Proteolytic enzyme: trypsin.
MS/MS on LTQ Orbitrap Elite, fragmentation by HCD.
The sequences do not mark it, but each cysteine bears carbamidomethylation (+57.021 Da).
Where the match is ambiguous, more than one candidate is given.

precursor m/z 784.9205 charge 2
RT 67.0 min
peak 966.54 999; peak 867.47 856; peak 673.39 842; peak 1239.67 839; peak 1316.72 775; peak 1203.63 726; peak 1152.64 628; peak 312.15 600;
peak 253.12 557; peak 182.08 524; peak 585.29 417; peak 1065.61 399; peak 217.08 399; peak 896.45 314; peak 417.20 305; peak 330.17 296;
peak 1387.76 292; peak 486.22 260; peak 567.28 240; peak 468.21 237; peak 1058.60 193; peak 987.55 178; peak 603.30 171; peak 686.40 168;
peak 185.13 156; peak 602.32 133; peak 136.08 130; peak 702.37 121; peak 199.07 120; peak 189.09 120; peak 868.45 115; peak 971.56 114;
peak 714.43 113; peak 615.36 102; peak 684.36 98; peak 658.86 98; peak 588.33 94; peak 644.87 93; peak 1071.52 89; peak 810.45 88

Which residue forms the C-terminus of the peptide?
Y, that is, tyrosine.

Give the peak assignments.
* 182.08 = y1 +Y
* 253.12 = y2 +A
* 673.39 = y6
* 810.45 = y7 +H
* 867.47 = y8 +G
* 966.54 = y9 +V
* 1065.61 = y10 +V
* 1152.64 = y11 +S
* 1239.67 = y12 +S
* 217.08 = b2 +DT
* 330.17 = b3 +L
* 417.20 = b4 +S
* 603.30 = b6 +SV
* 702.37 = b7 +V
* 896.45 = b9 +GH
* 1203.63 = b12 +PPL
* 602.32 = b12^2
* 1316.72 = b13 +L
* 658.86 = b13^2
* 1387.76 = b14 +A
* 199.07 = b2-18
* 312.15 = b3-18
* 486.22 = b5-18
* 585.29 = b6-18
* 684.36 = b7-18
* 189.09 = a2
* 868.45 = a9
* 185.13 = internal LA
* 136.08 = immonium Y

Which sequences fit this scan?
DTLSSVVGHPPLLAY, 99%

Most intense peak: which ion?
The ion observed at m/z 966.54 is y9. It represents the last 9 residues (VGHPPLLAY), charge 1+.

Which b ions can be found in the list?
b2, b3, b4, b6, b7, b9, b12, b13 and b14.

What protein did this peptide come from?
Uncharacterized protein C211.05 (SPBC211.05, Q9P7R6), residues 38 to 52.

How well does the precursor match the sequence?
We calculate m/z 784.9196, so the error is +1.2 ppm.